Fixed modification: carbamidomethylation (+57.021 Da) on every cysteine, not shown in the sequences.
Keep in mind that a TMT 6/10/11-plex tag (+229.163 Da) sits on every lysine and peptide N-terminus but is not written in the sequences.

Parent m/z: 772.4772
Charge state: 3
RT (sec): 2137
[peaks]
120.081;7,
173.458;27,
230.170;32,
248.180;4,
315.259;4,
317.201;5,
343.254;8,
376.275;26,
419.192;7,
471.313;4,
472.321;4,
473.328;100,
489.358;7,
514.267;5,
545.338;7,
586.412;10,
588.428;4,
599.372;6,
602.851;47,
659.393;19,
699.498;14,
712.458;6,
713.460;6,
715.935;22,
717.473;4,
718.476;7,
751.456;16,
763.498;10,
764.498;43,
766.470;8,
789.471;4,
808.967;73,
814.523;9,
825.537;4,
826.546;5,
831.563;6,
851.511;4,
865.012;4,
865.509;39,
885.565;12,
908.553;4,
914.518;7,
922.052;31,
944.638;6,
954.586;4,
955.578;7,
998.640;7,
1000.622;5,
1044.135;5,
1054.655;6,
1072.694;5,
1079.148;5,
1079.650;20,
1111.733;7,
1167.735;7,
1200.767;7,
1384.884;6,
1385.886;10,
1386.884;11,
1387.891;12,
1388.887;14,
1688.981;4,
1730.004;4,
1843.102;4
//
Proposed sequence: SSTNLKDILADLIPK
ID confidence: very high
PTMs: only the fixed ones
Calculated mass: 2314.4080 Da
Cleavages seen: 10 of 14
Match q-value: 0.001
Protein match: Citrate synthase, mitochondrial (CS, O75390)
Location: 29-43
What each peak is: 230.17 = cleaved tag, 317.20 = b1, 376.28 = y1, 473.33 = y2, 545.34 = b6²⁺, 586.41 = y3, 602.85 = b7²⁺, 659.39 = b8²⁺, 699.50 = y4, 715.94 = b9²⁺, 751.46 = b10²⁺, 766.47 = prec-H2O³⁺, 808.97 = b11²⁺, 814.52 = y5, 865.51 = b12²⁺, 885.57 = y6, 922.05 = b13²⁺, 998.64 = y7, 1111.73 = y8, 1730.00 = b12, 1843.10 = b13

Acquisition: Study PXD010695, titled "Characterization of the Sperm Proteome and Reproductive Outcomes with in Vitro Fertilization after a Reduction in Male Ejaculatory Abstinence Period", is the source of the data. The sample was sourced from Homo sapiens. Experimental condition: material: sperm from semen; clinical group: normal. Proteins were cut into peptides with trypsin. Fragmentation: HCD; instrument: Orbitrap Fusion.